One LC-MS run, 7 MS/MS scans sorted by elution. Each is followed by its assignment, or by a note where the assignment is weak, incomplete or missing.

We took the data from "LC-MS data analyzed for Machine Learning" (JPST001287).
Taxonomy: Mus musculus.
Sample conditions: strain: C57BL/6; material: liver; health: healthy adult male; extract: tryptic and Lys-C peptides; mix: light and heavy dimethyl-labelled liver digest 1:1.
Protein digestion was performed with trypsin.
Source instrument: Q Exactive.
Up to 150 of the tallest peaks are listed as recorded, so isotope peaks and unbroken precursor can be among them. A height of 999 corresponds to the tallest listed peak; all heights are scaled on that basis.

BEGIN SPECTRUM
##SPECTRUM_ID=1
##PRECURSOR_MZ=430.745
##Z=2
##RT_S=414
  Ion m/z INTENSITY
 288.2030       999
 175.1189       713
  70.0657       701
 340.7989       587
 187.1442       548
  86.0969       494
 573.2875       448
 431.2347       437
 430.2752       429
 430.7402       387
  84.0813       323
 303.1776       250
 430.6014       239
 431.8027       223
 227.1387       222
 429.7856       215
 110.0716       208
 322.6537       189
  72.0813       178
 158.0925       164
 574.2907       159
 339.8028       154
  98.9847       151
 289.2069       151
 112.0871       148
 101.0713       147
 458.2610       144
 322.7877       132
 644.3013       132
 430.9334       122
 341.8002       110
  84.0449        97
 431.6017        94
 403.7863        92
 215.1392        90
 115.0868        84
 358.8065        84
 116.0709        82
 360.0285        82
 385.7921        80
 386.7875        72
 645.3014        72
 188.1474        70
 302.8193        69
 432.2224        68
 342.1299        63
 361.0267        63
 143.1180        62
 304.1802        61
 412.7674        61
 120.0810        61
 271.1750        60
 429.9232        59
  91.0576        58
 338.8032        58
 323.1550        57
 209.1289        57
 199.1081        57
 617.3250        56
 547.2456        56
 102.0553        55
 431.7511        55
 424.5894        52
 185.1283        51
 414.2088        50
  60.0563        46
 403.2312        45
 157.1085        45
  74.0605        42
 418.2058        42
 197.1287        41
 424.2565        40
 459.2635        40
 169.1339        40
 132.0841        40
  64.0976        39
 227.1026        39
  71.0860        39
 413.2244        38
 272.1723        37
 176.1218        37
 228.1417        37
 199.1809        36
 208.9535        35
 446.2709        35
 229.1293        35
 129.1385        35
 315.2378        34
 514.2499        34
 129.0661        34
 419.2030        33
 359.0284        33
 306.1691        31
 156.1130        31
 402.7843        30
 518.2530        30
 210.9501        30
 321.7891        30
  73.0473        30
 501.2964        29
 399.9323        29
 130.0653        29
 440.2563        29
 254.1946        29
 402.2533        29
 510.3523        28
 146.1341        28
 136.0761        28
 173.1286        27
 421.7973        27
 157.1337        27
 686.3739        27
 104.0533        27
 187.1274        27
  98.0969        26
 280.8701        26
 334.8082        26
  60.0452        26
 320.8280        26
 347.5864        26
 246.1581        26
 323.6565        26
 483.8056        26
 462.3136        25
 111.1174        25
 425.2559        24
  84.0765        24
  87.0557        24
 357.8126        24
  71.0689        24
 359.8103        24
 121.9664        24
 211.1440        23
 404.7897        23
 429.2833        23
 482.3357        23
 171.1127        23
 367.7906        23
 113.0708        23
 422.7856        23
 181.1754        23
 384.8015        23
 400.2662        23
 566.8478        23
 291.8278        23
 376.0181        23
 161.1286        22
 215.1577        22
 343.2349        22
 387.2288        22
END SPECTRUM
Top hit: SK(me2)VDDLR [80%]; or SKLEDIR [5%]; or another sequence or form [15%]
More than one peptide fits the precursor and some of the fragments.
Peaks accounted for, assuming the first: 175.1189: y1 | 288.2030: y2 | 403.2312: y3 | 518.2530: y4 | 617.3250: y5 | 387.2288: y6^2+ | 343.2349: b3 | 458.2610: b4 | 573.2875: b5 | 686.3739: b6 | 157.1085: y1-H2O | 158.0925: y1-NH3 | 271.1750: y2-NH3 | 227.1387: b2-NH3 | 60.0452: a1 | 315.2378: a3 | 72.0813: imm V | 86.0969: imm L/I | 112.0871: imm R-NH3 | 176.1218: y1 isotope | 228.1417: b2-NH3 isotope | 289.2069: y2 isotope | 459.2635: b4 isotope | 574.2907: b5 isotope

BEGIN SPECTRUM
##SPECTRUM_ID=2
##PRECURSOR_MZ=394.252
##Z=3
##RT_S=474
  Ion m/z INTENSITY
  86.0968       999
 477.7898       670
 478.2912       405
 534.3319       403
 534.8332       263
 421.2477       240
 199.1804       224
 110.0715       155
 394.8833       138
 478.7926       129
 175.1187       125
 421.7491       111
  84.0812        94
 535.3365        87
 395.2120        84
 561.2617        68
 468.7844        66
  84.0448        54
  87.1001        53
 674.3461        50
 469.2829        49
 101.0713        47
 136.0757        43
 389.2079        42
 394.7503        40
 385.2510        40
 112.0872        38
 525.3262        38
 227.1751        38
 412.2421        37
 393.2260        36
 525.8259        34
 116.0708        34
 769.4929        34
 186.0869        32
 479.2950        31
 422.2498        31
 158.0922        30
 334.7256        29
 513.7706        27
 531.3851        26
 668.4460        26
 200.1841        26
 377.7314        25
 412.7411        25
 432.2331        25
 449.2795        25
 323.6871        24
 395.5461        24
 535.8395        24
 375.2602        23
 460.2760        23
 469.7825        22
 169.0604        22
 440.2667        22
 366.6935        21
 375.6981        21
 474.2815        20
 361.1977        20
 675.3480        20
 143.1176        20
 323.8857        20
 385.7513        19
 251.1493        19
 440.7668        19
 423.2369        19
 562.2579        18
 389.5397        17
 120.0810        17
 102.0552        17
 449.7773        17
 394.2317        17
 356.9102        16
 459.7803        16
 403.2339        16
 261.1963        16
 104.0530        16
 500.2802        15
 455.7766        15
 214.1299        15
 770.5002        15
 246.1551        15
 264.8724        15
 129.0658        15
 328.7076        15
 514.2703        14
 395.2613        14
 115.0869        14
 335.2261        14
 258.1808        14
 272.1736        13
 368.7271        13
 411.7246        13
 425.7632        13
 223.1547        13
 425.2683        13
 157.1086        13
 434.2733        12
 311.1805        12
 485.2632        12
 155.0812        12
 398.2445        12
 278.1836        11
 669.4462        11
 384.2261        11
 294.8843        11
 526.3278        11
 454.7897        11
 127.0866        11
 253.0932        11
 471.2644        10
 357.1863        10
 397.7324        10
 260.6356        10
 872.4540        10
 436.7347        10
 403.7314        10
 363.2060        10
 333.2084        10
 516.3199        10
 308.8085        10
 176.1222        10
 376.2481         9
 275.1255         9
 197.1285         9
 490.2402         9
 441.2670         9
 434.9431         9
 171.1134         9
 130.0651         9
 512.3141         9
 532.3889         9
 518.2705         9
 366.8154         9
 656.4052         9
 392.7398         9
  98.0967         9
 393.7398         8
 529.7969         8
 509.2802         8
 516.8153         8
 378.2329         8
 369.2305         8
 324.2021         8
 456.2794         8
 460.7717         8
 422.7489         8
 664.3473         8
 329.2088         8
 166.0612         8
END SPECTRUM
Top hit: ILGQTHK(me2)K(me2)SL [90%]
Peaks accounted for: 375.2602: y3 | 531.3851: y4 | 668.4460: y5 | 334.7256: y5^2+ | 769.4929: y6 | 385.2510: y6^2+ | 449.2795: y7^2+ | 477.7898: y8^2+ | 534.3319: y9^2+ | 227.1751: b2 | 525.3262: b9^2+ | 376.2481: y6-H2O^2+ | 468.7844: y8-H2O^2+ | 516.3199: b9-H2O^2+ | 516.8153: b9-NH3^2+ | 199.1804: a2 | 143.1176: internal LG-CO | 158.0922: internal GQ-CO | 171.1134: internal LG | 186.0869: internal GQ | 84.0448: imm Q-NH3 | 86.0968: imm L/I | 101.0713: imm Q | 110.0715: imm H | 87.1001: imm L/I isotope | 200.1841: a2 isotope | 335.2261: y5^2+ isotope | 385.7513: y6^2+ isotope | 449.7773: y7^2+ isotope | 469.2829: y8-H2O^2+ isotope | 469.7825: y8-H2O^2+ 2nd isotope | 478.2912: y8^2+ isotope | 478.7926: y8^2+ 2nd isotope | 479.2950: y8^2+ 3rd isotope | 525.8259: b9^2+ isotope | 526.3278: b9^2+ 2nd isotope | 532.3889: y4 isotope | 534.8332: y9^2+ isotope | 535.3365: y9^2+ 2nd isotope | 535.8395: y9^2+ 3rd isotope | 669.4462: y5 isotope | 770.5002: y6 isotope

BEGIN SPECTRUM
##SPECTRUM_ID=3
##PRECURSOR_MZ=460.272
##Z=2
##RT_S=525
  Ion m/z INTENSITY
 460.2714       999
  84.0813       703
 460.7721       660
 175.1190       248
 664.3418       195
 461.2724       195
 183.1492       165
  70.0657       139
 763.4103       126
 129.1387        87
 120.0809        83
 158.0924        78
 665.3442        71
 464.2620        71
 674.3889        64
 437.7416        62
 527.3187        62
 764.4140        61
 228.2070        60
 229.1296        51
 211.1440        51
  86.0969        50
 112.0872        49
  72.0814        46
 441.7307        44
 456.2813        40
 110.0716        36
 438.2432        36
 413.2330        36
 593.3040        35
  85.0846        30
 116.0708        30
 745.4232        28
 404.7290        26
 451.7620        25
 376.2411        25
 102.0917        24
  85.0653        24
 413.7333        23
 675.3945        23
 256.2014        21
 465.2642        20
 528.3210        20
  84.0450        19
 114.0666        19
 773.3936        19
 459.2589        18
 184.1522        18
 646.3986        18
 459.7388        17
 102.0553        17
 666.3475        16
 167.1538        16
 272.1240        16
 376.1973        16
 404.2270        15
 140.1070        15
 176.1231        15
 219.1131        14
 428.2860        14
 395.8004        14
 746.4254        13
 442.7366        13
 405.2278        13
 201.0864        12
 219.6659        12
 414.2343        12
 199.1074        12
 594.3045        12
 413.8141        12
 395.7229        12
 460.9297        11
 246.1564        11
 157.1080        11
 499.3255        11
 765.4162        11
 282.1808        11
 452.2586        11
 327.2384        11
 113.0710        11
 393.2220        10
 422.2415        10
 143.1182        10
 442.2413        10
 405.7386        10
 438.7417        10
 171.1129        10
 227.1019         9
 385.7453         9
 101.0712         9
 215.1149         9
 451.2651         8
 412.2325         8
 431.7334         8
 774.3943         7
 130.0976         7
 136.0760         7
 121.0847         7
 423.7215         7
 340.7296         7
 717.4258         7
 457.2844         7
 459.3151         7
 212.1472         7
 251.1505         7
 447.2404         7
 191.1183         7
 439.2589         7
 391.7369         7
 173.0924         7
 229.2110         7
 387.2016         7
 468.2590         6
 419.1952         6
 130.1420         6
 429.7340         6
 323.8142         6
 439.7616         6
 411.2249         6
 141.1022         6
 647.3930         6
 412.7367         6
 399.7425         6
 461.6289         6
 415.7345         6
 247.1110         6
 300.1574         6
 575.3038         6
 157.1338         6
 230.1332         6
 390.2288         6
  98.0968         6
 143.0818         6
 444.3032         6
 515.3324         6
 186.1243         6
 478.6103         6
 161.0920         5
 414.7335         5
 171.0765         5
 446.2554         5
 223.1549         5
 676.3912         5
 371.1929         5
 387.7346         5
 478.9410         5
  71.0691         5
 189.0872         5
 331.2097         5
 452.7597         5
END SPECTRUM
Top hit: (me2)-KVAEAFAR [85%]; or another sequence or form [15%]
Peaks accounted for: 175.1190: y1 | 246.1564: y2 | 393.2220: y3 | 464.2620: y4 | 593.3040: y5 | 664.3418: y6 | 763.4103: y7 | 157.1338: b1 | 256.2014: b2 | 327.2384: b3 | 456.2813: b4 | 527.3187: b5 | 674.3889: b6 | 745.4232: b7 | 157.1080: y1-H2O | 158.0924: y1-NH3 | 229.1296: y2-NH3 | 376.1973: y3-NH3 | 439.2589: b4-NH3 | 129.1387: a1 | 228.2070: a2 | 428.2860: a4 | 499.3255: a5 | 717.4258: a7 | 451.2651: precursor-H2O^2+ | 451.7620: precursor-NH3^2+ | 460.2714: precursor^2+ | 143.1182: internal VA-CO | 171.1129: internal VA | 173.0924: internal AE-CO | 191.1183: internal AF-CO | 201.0864: internal AE | 219.1131: internal AF | 272.1240: internal AEA | 300.1574: internal VAE | 371.1929: internal VAEA | 419.1952: internal AEAF | 72.0814: imm V | 84.0450: imm E-H2O | 84.0813: imm K-NH3 | 102.0553: imm E | 112.0872: imm R-NH3 | 120.0809: imm F | 85.0846: imm K-NH3 isotope | 121.0847: imm F isotope | 130.1420: a1 isotope | 176.1231: y1 isotope | 229.2110: a2 isotope | 230.1332: y2-NH3 isotope | 457.2844: b4 isotope | 460.7721: precursor^2+ isotope | 461.2724: precursor^2+ 2nd isotope | 465.2642: y4 isotope | 528.3210: b5 isotope | 594.3045: y5 isotope | 665.3442: y6 isotope | 666.3475: y6 2nd isotope | 675.3945: b6 isotope | 746.4254: b7 isotope | 764.4140: y7 isotope | 765.4162: y7 2nd isotope

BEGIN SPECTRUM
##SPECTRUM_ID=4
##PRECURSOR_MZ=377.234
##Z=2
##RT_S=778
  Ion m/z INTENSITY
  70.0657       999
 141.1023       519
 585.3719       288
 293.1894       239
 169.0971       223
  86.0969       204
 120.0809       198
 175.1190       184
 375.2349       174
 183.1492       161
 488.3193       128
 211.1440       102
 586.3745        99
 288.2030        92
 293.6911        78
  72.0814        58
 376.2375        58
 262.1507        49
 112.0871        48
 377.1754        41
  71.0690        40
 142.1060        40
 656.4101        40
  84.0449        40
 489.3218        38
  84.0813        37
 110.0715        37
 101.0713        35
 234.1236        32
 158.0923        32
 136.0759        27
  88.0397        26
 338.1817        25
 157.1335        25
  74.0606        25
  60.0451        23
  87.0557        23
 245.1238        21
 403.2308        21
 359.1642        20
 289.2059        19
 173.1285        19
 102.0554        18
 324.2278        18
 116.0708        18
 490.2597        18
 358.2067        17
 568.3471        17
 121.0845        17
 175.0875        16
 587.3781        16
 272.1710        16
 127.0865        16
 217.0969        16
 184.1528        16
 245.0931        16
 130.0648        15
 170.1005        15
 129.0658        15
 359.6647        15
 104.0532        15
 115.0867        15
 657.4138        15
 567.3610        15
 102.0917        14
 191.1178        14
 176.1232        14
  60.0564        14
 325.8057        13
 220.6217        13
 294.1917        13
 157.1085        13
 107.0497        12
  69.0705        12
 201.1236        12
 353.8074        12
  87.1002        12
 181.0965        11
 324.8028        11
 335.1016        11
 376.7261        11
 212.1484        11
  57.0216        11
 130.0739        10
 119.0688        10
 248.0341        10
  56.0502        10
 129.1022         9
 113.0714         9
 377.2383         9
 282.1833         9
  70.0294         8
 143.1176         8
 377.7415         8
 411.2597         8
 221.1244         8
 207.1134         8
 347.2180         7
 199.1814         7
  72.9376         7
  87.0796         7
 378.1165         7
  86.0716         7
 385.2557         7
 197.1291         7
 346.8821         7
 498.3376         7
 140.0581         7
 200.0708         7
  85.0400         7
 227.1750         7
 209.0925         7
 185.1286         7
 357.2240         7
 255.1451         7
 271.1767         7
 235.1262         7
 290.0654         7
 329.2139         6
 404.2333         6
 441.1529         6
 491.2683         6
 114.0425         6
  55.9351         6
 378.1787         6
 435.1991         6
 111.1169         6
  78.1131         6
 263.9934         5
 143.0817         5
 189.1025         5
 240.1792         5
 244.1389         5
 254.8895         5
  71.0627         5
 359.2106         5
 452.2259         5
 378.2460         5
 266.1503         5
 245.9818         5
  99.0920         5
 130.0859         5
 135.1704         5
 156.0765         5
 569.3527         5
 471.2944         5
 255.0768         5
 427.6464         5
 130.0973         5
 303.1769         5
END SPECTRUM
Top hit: PAPLLSR [99%]
Peaks accounted for: 175.1190: y1 | 262.1507: y2 | 375.2349: y3 | 488.3193: y4 | 585.3719: y5 | 293.1894: y5^2+ | 656.4101: y6 | 169.0971: b2 | 266.1503: b3 | 157.1085: y1-H2O | 158.0923: y1-NH3 | 244.1389: y2-H2O | 245.1238: y2-NH3 | 357.2240: y3-H2O | 358.2067: y3-NH3 | 471.2944: y4-NH3 | 567.3610: y5-H2O | 568.3471: y5-NH3 | 141.1023: a2 | 173.1285: internal LS-CO | 183.1492: internal PL-CO | 199.1814: internal LL-CO | 201.1236: internal LS | 211.1440: internal PL | 227.1750: internal LL | 282.1833: internal APL | 324.2278: internal PLL | 411.2597: internal PLLS | 60.0451: imm S | 70.0657: imm P | 86.0969: imm L/I | 112.0871: imm R-NH3 | 71.0690: imm P isotope | 87.1002: imm L/I isotope | 142.1060: a2 isotope | 170.1005: b2 isotope | 176.1232: y1 isotope | 184.1528: internal PL-CO isotope | 212.1484: internal PL isotope | 293.6911: y5^2+ isotope | 294.1917: y5^2+ 2nd isotope | 359.2106: y3-NH3 isotope | 376.2375: y3 isotope | 377.2383: y3 2nd isotope | 489.3218: y4 isotope | 569.3527: y5-NH3 isotope | 586.3745: y5 isotope | 587.3781: y5 2nd isotope | 657.4138: y6 isotope

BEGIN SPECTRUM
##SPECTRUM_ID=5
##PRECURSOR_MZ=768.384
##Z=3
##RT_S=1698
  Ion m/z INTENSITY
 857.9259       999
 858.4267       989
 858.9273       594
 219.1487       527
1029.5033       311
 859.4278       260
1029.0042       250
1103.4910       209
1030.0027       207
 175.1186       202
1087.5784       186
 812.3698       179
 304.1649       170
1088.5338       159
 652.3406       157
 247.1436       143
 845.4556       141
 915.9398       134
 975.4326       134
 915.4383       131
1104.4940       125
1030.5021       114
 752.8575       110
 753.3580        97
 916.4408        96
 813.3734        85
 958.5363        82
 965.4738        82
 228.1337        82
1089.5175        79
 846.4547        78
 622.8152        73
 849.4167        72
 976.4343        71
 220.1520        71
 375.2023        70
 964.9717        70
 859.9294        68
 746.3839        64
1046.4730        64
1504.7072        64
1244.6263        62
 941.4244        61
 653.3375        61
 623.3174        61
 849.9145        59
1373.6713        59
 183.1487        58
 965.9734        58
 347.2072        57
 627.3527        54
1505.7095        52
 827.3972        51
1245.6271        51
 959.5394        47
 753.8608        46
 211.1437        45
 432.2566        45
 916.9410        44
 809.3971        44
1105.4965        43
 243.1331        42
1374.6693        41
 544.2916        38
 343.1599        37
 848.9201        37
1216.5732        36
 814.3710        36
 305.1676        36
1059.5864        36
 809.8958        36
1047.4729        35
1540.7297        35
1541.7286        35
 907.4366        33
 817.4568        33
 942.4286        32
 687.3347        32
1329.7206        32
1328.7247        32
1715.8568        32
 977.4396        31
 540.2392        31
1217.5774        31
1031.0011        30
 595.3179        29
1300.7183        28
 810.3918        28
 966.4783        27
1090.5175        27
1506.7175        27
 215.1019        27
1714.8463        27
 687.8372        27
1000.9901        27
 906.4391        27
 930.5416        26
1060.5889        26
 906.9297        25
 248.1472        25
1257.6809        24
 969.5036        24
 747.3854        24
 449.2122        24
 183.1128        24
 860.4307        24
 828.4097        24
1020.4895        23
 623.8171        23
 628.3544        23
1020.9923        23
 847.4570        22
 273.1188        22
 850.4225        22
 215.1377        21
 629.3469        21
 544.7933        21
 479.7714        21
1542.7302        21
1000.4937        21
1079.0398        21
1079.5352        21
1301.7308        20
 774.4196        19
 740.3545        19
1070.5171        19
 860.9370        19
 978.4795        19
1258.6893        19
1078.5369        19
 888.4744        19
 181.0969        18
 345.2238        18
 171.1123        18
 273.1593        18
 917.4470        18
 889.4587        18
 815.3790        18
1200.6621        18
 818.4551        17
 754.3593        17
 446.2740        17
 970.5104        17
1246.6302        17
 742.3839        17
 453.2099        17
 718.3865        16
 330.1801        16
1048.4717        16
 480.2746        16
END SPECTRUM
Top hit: FVGAVDPIMEK(me2)FNSSISYDR [85%]; or another sequence or form [15%]
Peaks accounted for: 175.1186: y1 | 453.2099: y3 | 540.2392: y4 | 740.3545: y6 | 827.3972: y7 | 941.4244: y8 | 1244.6263: y10 | 622.8152: y10^2+ | 1373.6713: y11 | 687.3347: y11^2+ | 1504.7072: y12 | 752.8575: y12^2+ | 809.3971: y13^2+ | 1714.8463: y14 | 857.9259: y14^2+ | 915.4383: y15^2+ | 964.9717: y16^2+ | 1000.4937: y17^2+ | 1029.0042: y18^2+ | 1078.5369: y19^2+ | 247.1436: b2 | 304.1649: b3 | 375.2023: b4 | 273.1188: y2-NH3 | 848.9201: y14-H2O^2+ | 849.4167: y14-NH3^2+ | 906.4391: y15-H2O^2+ | 906.9297: y15-NH3^2+ | 1020.4895: y18-NH3^2+ | 219.1487: a2 | 347.2072: a4 | 171.1123: internal AV | 183.1487: internal PI-CO | 211.1437: internal PI | 215.1019: internal VD | 228.1337: internal VGA | 343.1599: internal GAVD | 627.3527: internal PIMEK(me2) | 774.4196: internal PIMEK(me2)F | 220.1520: a2 isotope | 248.1472: b2 isotope | 305.1676: b3 isotope | 623.3174: y10^2+ isotope | 623.8171: y10^2+ 2nd isotope | 628.3544: internal PIMEK(me2) isotope | 687.8372: y11^2+ isotope | 753.3580: y12^2+ isotope | 753.8608: y12^2+ 2nd isotope | 754.3593: y12^2+ 3rd isotope | 809.8958: y13^2+ isotope | 810.3918: y13^2+ 2nd isotope | 849.9145: y14-NH3^2+ isotope | 850.4225: y14-NH3^2+ 2nd isotope | 858.4267: y14^2+ isotope | 858.9273: y14^2+ 2nd isotope | 859.4278: y14^2+ 3rd isotope | 907.4366: y15-NH3^2+ isotope | 915.9398: y15^2+ isotope | 916.4408: y15^2+ 2nd isotope | 916.9410: y15^2+ 3rd isotope | 942.4286: y8 isotope | 965.4738: y16^2+ isotope | 965.9734: y16^2+ 2nd isotope | 966.4783: y16^2+ 3rd isotope | 1000.9901: y17^2+ isotope | 1020.9923: y18-NH3^2+ isotope | 1029.5033: y18^2+ isotope | 1030.0027: y18^2+ 2nd isotope | 1030.5021: y18^2+ 3rd isotope | 1079.0398: y19^2+ isotope | 1079.5352: y19^2+ 2nd isotope | 1245.6271: y10 isotope | 1246.6302: y10 2nd isotope | 1374.6693: y11 isotope | 1505.7095: y12 isotope | 1506.7175: y12 2nd isotope | 1715.8568: y14 isotope

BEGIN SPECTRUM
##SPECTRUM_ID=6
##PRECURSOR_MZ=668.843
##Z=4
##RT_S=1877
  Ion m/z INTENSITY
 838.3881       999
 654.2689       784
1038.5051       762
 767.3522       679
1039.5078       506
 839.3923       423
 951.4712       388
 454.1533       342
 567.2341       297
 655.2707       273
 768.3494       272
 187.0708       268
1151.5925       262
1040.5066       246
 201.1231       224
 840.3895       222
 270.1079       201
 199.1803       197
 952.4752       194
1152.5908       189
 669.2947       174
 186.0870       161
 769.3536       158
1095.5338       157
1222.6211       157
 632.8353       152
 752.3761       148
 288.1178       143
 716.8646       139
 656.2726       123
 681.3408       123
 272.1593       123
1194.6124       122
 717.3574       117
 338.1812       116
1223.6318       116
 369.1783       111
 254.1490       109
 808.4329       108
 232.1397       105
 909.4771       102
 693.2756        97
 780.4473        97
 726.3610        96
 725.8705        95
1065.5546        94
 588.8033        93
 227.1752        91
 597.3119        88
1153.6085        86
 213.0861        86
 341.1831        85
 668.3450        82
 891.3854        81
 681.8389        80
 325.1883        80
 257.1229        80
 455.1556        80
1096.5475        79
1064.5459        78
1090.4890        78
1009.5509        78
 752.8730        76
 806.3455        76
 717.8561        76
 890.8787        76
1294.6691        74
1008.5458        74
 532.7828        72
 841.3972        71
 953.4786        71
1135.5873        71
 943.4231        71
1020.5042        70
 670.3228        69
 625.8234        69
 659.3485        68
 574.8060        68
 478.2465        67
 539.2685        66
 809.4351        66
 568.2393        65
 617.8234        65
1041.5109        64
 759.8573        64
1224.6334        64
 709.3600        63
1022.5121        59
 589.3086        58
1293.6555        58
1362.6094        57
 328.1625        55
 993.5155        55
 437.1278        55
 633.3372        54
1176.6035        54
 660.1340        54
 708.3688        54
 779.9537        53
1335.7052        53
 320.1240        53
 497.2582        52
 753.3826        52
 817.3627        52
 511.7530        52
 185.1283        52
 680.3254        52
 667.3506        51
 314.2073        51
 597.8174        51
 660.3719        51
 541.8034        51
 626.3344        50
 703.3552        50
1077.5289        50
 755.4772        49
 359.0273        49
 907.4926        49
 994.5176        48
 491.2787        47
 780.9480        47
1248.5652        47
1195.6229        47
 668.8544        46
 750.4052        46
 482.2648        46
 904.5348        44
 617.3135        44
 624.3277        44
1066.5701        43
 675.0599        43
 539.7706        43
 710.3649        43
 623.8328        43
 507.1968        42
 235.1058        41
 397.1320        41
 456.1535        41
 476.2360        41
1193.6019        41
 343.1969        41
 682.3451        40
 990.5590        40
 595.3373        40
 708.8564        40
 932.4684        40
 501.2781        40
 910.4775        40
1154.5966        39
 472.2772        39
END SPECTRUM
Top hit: GETVLIHSGSGGVGQAAISIALSLGC(cys)R [85%]; or another sequence or form [15%]
Peaks accounted for: 397.1320: y2 | 454.1533: y3 | 567.2341: y4 | 654.2689: y5 | 767.3522: y6 | 838.3881: y7 | 951.4712: y8 | 476.2360: y8^2+ | 1151.5925: y10 | 1222.6211: y11 | 1293.6555: y12 | 187.0708: b2 | 288.1178: b3 | 750.4052: b7 | 1038.5051: b11 | 1095.5338: b12 | 1194.6124: b13 | 725.8705: b16^2+ | 437.1278: y3-NH3 | 270.1079: b3-H2O | 369.1783: b4-H2O | 482.2648: b5-H2O | 595.3373: b6-H2O | 1020.5042: b11-H2O | 1077.5289: b12-H2O | 539.2685: b12-H2O^2+ | 1176.6035: b13-H2O | 588.8033: b13-H2O^2+ | 617.3135: b14-H2O^2+ | 681.3408: b15-H2O^2+ | 716.8646: b16-H2O^2+ | 717.3574: b16-NH3^2+ | 752.3761: b17-H2O^2+ | 909.4771: b20-NH3^2+ | 185.1283: internal AI | 186.0870: internal GQ | 199.1803: internal LI-CO | 201.1231: internal TV | 227.1752: internal LI | 254.1490: internal AIS-H2O | 257.1229: internal GQA | 272.1593: internal AIS | 314.2073: internal TVL | 328.1625: internal GQAA | 338.1812: internal IHS | 343.1969: internal AAIS | 455.1556: y3 isotope | 539.7706: b12-H2O^2+ isotope | 568.2393: y4 isotope | 589.3086: b13-H2O^2+ isotope | 655.2707: y5 isotope | 656.2726: y5 2nd isotope | 681.8389: b15-H2O^2+ isotope | 682.3451: b15-H2O^2+ 2nd isotope | 717.8561: b16-NH3^2+ isotope | 752.8730: b17-H2O^2+ isotope | 768.3494: y6 isotope | 769.3536: y6 2nd isotope | 839.3923: y7 isotope | 840.3895: y7 2nd isotope | 841.3972: y7 3rd isotope | 952.4752: y8 isotope | 953.4786: y8 2nd isotope | 1039.5078: b11 isotope | 1040.5066: b11 2nd isotope | 1041.5109: b11 3rd isotope | 1152.5908: y10 isotope | 1195.6229: b13 isotope | 1223.6318: y11 isotope | 1224.6334: y11 2nd isotope | 1294.6691: y12 isotope

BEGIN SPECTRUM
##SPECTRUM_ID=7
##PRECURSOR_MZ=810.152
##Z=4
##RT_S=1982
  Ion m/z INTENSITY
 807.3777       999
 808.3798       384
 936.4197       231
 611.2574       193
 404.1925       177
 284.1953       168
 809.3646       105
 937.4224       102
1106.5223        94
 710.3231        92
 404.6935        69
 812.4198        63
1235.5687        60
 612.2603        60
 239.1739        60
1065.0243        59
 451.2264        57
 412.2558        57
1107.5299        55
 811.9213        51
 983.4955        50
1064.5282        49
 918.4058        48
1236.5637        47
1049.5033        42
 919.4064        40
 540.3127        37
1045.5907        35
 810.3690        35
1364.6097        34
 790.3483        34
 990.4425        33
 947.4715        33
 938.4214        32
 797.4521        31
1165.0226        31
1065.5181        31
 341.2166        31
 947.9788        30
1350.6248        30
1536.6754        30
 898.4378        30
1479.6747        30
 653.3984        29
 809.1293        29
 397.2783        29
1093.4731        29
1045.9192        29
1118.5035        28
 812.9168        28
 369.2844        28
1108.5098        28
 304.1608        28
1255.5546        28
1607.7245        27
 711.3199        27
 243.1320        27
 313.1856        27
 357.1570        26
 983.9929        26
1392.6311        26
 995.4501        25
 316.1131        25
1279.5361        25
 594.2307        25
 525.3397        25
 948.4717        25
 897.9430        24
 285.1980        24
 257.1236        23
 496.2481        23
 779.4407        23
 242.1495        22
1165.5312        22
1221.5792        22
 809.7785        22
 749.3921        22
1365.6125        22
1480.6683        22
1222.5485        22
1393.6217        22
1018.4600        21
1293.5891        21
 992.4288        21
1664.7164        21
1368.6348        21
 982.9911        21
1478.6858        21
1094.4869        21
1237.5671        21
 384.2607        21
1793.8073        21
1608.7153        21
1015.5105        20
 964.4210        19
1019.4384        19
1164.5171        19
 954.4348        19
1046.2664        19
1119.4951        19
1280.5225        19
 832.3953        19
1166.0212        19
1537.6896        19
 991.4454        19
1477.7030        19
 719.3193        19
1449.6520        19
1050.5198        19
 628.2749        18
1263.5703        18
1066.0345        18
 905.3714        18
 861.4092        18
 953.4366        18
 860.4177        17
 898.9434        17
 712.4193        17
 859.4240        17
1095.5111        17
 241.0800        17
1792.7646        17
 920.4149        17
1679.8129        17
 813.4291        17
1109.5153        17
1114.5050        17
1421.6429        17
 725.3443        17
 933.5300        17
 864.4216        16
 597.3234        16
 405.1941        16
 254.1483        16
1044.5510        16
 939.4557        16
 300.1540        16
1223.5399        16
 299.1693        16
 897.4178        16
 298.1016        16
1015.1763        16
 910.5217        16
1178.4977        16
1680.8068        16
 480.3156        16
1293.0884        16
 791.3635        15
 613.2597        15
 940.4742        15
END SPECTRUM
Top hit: IAVIGAGASGLTC(cam)IK(me2)C(cam)C(cam)LEEGLEPVC(cam)FER [85%]; or another sequence or form [15%]
Peaks accounted for: 304.1608: y2 | 451.2264: y3 | 611.2574: y4 | 710.3231: y5 | 807.3777: y6 | 404.1925: y6^2+ | 936.4197: y7 | 1049.5033: y8 | 1106.5223: y9 | 1235.5687: y10 | 1364.6097: y11 | 1477.7030: y12 | 1164.5171: y18^2+ | 1293.0884: y21^2+ | 1392.6311: y24^2+ | 284.1953: b3 | 397.2783: b4 | 525.3397: b6 | 653.3984: b8 | 797.4521: b10 | 910.5217: b11 | 594.2307: y4-NH3 | 790.3483: y6-NH3 | 918.4058: y7-H2O | 779.4407: b10-H2O | 369.2844: a4 | 242.1495: internal IGA | 243.1320: internal LE | 257.1236: internal GAGA | 298.1016: internal EEG-H2O | 299.1693: internal IGAG | 300.1540: internal EGL | 316.1131: internal EEG | 341.2166: internal AVIG | 357.1570: internal PVC(cam) | 285.1980: b3 isotope | 404.6935: y6^2+ isotope | 405.1941: y6^2+ 2nd isotope | 612.2603: y4 isotope | 613.2597: y4 2nd isotope | 711.3199: y5 isotope | 808.3798: y6 isotope | 919.4064: y7-H2O isotope | 920.4149: y7-H2O 2nd isotope | 937.4224: y7 isotope | 938.4214: y7 2nd isotope | 1107.5299: y9 isotope | 1165.0226: y18^2+ isotope | 1165.5312: y18^2+ 2nd isotope | 1236.5637: y10 isotope | 1237.5671: y10 2nd isotope | 1293.5891: y21^2+ isotope | 1365.6125: y11 isotope